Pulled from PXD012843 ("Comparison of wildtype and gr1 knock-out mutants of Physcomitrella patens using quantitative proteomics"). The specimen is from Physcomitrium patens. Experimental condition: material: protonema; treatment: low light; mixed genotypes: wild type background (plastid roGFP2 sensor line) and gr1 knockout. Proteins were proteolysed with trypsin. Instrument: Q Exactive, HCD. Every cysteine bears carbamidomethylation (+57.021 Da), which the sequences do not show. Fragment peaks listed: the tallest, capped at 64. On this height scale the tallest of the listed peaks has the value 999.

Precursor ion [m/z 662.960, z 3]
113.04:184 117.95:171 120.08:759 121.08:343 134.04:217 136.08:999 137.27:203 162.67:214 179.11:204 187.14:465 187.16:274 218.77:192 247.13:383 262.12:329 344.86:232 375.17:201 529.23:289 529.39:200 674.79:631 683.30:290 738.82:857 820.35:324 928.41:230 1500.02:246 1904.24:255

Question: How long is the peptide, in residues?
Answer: Its length is 16 residues.

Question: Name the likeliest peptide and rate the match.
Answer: FNFSHGTHEYQQYTLD 99%

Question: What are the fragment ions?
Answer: 134.04 = y1, 247.13 = y2, 262.12 = b2, 928.41 = b8, 529.23 = b9(2+), 674.79 = b11(2+), 738.82 = b12(2+), 820.35 = b13(2+), 120.08 = immonium F, 136.08 = immonium Y

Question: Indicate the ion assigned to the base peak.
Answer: m/z 136.08 is assigned as immonium Y, that is, the immonium ion of tyrosine.

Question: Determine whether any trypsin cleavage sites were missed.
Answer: It has none.

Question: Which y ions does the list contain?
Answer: y1 and y2.